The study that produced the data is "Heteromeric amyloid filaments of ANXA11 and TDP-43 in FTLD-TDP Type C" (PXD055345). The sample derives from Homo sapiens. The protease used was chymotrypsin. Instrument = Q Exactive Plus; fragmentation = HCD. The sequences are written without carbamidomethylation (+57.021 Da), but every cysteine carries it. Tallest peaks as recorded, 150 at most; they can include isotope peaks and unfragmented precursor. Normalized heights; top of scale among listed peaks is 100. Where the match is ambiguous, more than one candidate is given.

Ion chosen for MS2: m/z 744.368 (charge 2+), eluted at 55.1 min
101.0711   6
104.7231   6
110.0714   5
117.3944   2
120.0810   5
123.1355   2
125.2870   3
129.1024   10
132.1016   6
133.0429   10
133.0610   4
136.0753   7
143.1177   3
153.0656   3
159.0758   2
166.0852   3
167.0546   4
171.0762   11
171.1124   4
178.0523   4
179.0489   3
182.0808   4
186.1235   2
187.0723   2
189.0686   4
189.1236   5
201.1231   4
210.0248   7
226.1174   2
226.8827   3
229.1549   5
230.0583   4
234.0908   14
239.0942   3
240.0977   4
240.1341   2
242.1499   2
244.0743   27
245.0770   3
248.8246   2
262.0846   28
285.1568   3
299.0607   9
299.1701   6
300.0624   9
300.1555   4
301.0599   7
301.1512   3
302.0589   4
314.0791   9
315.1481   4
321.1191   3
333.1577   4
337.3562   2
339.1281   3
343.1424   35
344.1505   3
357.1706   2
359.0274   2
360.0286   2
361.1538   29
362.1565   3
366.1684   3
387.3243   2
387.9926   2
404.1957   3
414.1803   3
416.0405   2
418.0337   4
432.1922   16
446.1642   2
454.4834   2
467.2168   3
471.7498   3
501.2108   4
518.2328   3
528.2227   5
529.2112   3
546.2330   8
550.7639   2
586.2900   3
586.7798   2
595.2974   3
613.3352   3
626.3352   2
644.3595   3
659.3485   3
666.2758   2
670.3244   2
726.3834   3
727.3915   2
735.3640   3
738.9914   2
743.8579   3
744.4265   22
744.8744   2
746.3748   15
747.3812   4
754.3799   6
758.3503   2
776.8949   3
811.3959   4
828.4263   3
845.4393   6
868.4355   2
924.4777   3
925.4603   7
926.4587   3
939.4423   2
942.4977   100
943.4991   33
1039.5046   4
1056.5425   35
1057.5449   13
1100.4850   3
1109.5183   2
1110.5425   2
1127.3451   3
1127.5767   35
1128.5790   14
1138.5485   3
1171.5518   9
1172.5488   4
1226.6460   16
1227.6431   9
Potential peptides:
* CTVANPVSRDAQGL	99%
Monoisotopic mass: 1486.7198 Da
Intensity explained: 64%
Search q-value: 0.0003
Species: Homo sapiens
Observed mass: 1486.721 Da
Stretches of unproven order: C1-T2, R9-D10
Ion assignments: y1 +L = 132.1016 | y2 +G = 189.1236 | y6 = 659.3485 | y7 +S = 746.3748 | y8 +V = 845.4393 | y9 +P = 942.4977 | y9 2+ = 471.7498 | y10 +N = 1056.5425 | y11 +A = 1127.5767 | y12 +V = 1226.6460 | b2 +CT = 262.0846 | b3 +V = 361.1538 | b4 +A = 432.1922 | b5 +N = 546.2330 | b10 2+ = 550.7639 | b11 +A = 1171.5518 | y2-H2O = 171.1124 | y3-H2O = 299.1701 | y3-NH3 = 300.1555 | y8-NH3 = 828.4263 | y9-H2O = 924.4777 | y10-NH3 = 1039.5046 | y11-NH3 = 1110.5425 | b2-H2O = 244.0743 | b3-H2O = 343.1424 | b4-H2O = 414.1803 | b5-H2O = 528.2227 | b5-NH3 = 529.2112 | a1 = 133.0429 | a2 = 234.0908 | a3 = 333.1577 | a4 = 404.1957 | precursor-H2O 2+ = 735.3640 | DA-CO internal = 159.0758 | DA internal = 187.0723 | TV internal = 201.1231 | VAN internal = 285.1568 | immonium Q = 101.0711 | b2-H2O isotope = 245.0770 | b3 isotope = 362.1565 | y7 isotope = 747.3812 | y9 isotope = 943.4991 | y10 isotope = 1057.5449 | y11 isotope = 1128.5790 | b11 isotope = 1172.5488 | y12 isotope = 1227.6431